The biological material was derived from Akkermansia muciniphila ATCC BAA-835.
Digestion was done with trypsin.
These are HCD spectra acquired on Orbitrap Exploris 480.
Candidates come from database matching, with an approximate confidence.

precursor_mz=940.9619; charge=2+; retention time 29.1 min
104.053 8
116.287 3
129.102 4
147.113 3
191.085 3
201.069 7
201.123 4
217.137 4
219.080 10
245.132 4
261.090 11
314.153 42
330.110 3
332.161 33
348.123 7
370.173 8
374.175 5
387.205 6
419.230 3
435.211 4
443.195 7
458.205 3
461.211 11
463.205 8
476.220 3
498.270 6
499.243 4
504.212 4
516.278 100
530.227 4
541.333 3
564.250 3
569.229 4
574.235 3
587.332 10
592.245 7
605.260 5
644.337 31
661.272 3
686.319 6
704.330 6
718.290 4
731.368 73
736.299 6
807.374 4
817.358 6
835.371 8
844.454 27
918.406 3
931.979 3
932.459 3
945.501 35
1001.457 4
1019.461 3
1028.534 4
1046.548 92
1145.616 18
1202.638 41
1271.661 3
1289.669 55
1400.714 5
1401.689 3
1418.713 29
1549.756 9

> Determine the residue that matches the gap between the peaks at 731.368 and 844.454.
Peak-to-peak difference 113.086; matches leucine or isoleucine (L/I), residue mass 113.084.

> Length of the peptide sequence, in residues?
Residue count: 19.

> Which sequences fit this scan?
MSLMESGVTTISGAPSGQK (almost certain)

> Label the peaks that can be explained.
104.053 -> M immonium, 129.102 -> y1-18, 147.113 -> y1, 191.085 -> a2, 201.069 -> b2-18, 201.123 -> internal SL, 217.137 -> internal LM-28, 219.080 -> b2, 245.132 -> internal LM, 261.090 -> internal ME, 314.153 -> b3-18, 330.110 -> internal MES-18, 332.161 -> b3, 348.123 -> internal MES, 370.173 -> internal PSGQ, 374.175 -> internal LME, 419.230 -> y4, 435.211 -> a4, 463.205 -> b4, 498.270 -> y5-18, 516.278 -> y5, 564.250 -> a5, 574.235 -> b5-18, 592.245 -> b5, 644.337 -> y7, 661.272 -> b6-18, 718.290 -> b7-18, 731.368 -> y8, 736.299 -> b7, 807.374 -> a8, 817.358 -> b8-18, 835.371 -> b8, 844.454 -> y9, 918.406 -> b9-18, 945.501 -> y10, 1019.461 -> b10-18, 1028.534 -> y11-18, 1046.548 -> y11, 1145.616 -> y12, 1202.638 -> y13, 1271.661 -> y14-18, 1289.669 -> y14, 1400.714 -> y15-18, 1401.689 -> y15-17, 1418.713 -> y15, 1549.756 -> y16

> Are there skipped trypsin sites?
Zero missed sites.